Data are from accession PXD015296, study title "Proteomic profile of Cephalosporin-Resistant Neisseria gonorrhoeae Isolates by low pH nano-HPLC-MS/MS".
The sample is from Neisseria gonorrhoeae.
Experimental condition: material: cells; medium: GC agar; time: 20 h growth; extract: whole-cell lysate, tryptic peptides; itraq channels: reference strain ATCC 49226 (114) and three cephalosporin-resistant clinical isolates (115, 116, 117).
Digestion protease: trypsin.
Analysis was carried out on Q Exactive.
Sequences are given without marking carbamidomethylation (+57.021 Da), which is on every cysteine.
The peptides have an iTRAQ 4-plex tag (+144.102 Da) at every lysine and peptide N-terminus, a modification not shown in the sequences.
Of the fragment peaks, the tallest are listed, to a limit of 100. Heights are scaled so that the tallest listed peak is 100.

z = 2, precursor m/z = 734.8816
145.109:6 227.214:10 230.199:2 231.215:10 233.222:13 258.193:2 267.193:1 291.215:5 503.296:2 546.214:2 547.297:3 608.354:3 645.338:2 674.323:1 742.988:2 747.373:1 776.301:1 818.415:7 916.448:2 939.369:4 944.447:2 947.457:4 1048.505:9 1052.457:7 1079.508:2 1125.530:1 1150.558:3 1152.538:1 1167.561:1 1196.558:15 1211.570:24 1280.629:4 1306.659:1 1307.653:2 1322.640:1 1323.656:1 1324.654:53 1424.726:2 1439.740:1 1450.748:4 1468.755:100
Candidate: LYTEAAEYAK with a sodium ion in place of a proton (+21.982 Da) (unlocalised) (prob. 90%)
Neutral mass: 1467.749 Da
Peaks accounted for: 291.215 -> y1 +K, 747.373 -> y5, 818.415 -> y6 +A, 947.457 -> y7 +E, 1048.505 -> y8 +T, 1211.570 -> y9 +Y, 258.193 -> b1 +L, 944.447 -> b7, 230.199 -> a1, 916.448 -> a7, 1468.755 -> parent, 145.109 -> cleaved tag